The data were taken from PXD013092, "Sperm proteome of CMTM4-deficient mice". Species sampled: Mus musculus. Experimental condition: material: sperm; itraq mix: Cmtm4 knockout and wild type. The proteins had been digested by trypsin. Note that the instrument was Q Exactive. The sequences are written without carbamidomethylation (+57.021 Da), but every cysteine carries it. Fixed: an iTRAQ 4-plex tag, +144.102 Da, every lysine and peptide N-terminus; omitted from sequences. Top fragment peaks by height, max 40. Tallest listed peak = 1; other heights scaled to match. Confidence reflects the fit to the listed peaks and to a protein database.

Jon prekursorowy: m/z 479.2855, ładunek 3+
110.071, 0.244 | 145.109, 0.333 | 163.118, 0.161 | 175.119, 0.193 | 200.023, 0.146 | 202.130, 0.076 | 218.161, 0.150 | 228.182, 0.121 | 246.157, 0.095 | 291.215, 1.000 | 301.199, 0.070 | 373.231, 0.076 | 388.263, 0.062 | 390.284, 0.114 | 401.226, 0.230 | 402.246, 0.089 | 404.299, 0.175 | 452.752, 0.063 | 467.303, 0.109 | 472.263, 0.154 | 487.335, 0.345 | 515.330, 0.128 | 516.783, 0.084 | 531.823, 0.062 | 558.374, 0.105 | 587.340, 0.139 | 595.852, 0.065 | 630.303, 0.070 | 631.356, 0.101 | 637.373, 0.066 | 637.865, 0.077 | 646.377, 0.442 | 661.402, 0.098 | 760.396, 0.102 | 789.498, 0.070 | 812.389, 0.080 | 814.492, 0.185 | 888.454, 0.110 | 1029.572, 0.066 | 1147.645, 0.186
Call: TQEKEQIK (prob. 0.99)
Theoretical neutral mass: 1434.8408 Da; Share of listed intensity explained: 40%; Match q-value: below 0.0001; Source protein: Keratin, type II cytoskeletal 8 (Krt8, P11679); Position in protein: 95-102; Organism: Mus musculus; Residues the ladder does not order: none
Peak identities: 145.109 (whole tag), 218.161 (a1), 246.157 (b1), 291.215 (y1), 404.299 (y2), 452.752 (b5(2+)), 467.303 (y5(2+)), 515.330 (y3-NH3), 516.783 (b6(2+)), 531.823 (y6(2+)), 587.340 (y7-NH3(2+)), 595.852 (y7(2+)), 661.402 (y4)